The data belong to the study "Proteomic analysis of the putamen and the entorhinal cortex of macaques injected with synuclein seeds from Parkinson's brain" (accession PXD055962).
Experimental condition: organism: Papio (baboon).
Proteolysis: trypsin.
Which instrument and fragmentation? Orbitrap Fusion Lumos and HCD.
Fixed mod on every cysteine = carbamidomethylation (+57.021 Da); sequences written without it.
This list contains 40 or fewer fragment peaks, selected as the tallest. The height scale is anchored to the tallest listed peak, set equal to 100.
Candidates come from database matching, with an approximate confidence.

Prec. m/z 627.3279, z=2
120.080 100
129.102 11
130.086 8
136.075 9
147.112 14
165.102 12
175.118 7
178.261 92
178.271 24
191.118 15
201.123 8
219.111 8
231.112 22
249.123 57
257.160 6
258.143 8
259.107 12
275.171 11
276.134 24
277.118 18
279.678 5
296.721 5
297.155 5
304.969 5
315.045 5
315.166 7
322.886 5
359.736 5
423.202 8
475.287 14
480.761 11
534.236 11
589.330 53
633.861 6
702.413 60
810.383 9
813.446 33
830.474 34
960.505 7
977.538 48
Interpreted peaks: y_1 at 147.112 | y_2 at 275.171 | y_4 at 475.287 | y_5 at 589.330 | y_6 at 702.413 | y_7 at 830.474 | y_8 at 977.538 | b_2 at 277.118 | y_1-H2O at 129.102 | y_1-NH3 at 130.086 | y_2-H2O at 257.160 | y_2-NH3 at 258.143 | y_7-NH3 at 813.446 | y_8-NH3 at 960.505 | y_8-NH3++ at 480.761 | b_2-H2O at 259.107 | b_4-H2O at 534.236 | a_2 at 249.123 | internal-SL at 201.123 | internal-FQ at 276.134 | internal-INS-H2O at 297.155 | internal-INS at 315.166 | internal-FFQ at 423.202 | immonium F at 120.080
Matches:
* EFFQINSLQK | 0.99
Modified residues: none
Share of listed intensity explained: 71%
Residues whose order the peaks leave open: E1-F2, S7-L8